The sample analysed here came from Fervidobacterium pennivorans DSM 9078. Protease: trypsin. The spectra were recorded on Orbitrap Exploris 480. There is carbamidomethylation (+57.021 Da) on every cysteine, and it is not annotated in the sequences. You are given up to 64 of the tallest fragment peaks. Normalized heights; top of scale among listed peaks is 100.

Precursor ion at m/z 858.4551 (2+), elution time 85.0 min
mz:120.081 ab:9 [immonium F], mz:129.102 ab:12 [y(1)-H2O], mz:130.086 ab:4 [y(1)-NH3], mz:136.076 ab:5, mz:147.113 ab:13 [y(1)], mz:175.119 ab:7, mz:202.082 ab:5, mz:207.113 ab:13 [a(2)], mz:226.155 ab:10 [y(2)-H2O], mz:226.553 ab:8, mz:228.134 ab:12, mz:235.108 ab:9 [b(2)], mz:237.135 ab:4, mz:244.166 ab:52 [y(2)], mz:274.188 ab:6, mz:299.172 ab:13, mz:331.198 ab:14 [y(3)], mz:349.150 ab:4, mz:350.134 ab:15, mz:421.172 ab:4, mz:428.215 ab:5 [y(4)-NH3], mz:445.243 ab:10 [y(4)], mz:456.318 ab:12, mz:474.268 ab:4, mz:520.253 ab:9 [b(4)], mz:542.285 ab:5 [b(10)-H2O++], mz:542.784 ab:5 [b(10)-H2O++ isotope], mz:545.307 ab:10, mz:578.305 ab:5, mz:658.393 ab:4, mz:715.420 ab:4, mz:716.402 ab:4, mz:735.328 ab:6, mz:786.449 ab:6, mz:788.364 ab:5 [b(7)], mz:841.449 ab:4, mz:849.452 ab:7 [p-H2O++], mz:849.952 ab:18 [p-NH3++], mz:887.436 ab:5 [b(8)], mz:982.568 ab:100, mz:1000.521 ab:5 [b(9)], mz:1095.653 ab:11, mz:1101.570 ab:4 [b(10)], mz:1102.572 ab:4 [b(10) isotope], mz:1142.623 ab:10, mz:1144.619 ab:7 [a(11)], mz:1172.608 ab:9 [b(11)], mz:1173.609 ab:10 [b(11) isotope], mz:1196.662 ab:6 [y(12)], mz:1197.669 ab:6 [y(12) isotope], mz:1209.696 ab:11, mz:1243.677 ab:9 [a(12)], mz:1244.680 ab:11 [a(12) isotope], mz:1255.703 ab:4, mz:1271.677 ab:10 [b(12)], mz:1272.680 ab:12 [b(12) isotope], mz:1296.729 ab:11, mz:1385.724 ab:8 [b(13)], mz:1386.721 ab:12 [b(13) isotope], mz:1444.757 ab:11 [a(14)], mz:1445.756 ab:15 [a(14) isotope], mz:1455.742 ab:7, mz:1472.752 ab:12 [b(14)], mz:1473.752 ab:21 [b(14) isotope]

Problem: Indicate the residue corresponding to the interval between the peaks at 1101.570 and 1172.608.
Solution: Spacing 71.038 -> alanine (A), residue mass 71.037.

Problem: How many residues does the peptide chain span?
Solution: 16 residues.

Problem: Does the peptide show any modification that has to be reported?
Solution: The answer is no.

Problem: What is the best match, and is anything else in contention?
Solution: FSERPGNVLTAVNSPK (confidence 99%)